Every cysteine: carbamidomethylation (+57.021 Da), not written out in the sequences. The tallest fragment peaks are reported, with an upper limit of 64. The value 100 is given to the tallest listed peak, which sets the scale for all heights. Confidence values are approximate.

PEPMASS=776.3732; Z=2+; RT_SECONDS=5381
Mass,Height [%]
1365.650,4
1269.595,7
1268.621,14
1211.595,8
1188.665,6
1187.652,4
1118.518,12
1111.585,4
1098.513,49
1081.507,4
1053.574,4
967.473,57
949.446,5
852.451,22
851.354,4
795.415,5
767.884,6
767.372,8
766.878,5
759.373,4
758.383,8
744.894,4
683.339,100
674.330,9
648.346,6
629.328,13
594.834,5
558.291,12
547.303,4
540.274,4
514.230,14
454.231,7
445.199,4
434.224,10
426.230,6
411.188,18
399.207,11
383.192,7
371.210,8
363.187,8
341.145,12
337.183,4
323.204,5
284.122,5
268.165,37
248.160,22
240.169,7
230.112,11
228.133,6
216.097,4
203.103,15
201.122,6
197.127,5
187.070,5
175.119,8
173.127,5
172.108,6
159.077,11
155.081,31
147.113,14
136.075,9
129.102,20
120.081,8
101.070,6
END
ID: DAPGLMN(+0.98)GFTLADTK, probability 0.99
Formula: C67H106N16O24S
Calculated mass: 1550.7287 Da
Precursor mass error: +2.1 ppm
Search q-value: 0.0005
Precursor neutral mass: 1550.732 Da
Peaks accounted for:
120.081  F immonium
129.102  y1-H2O
147.113  y1
155.081  int. PG
159.077  a2
187.070  b2
248.160  y2
268.165  int. PGL
284.122  b3
341.145  b4
363.187  y3
399.207  int. PGLM
434.224  y4
454.231  b5
514.230  int. PGLMN(+0.98)
547.303  y5
674.330  y13-H2O++
683.339  y13++
767.372  p-H2O++
852.451  y8
967.473  y9
1098.513  y10
1118.518  b11
1211.595  y11
1268.621  y12

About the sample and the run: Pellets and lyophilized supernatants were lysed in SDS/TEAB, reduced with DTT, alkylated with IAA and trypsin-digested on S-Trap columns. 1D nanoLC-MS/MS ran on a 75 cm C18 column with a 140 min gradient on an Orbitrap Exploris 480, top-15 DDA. Proteins were cut into peptides with trypsin. The spectra come from Orbitrap Exploris 480, and fragmentation was by HCD.